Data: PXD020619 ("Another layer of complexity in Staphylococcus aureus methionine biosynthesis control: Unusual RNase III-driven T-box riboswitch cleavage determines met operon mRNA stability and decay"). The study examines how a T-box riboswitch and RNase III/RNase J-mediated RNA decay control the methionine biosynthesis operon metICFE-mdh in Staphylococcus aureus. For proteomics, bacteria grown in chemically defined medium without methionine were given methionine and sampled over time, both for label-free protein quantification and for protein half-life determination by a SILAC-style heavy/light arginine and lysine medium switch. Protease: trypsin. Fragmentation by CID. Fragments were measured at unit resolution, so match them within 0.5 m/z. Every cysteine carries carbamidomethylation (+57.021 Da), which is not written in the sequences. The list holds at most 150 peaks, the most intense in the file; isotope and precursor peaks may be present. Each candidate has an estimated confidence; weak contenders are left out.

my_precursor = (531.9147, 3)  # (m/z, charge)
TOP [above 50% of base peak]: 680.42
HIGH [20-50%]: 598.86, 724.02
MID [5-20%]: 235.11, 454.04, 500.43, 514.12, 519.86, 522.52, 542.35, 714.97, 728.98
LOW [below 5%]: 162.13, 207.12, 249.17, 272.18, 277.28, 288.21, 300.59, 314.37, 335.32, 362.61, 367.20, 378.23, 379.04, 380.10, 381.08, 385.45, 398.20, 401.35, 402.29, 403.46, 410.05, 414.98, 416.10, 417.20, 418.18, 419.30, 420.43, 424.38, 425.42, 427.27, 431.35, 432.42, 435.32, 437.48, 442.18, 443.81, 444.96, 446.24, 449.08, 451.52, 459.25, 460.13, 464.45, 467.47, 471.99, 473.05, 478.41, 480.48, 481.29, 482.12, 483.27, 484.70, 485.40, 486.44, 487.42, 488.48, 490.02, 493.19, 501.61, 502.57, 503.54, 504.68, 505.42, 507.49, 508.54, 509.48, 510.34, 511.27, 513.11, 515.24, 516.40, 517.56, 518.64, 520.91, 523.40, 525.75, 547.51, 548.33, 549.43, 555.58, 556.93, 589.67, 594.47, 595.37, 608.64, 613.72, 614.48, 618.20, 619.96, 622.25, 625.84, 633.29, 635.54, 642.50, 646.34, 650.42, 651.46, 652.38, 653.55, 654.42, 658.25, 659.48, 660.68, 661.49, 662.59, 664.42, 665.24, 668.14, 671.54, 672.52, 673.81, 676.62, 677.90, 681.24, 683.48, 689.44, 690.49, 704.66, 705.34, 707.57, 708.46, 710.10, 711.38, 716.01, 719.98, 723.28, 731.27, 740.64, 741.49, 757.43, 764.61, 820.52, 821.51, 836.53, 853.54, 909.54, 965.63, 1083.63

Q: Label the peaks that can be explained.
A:
y11^2: 680.42
y10^2: 598.86
y12^2: 724.02
y9^2: 542.35
y11^3: 454.04
y12-H2O^2: 714.97
b2: 235.11
y8^2: 484.70
a2: 207.12
b3-H2O: 380.10
b4: 511.27
y7-H2O^2: 418.18
b3: 398.20
b3-H2O isotope: 381.08

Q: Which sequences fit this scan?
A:
1. FSYIDDEANNHLR | 99%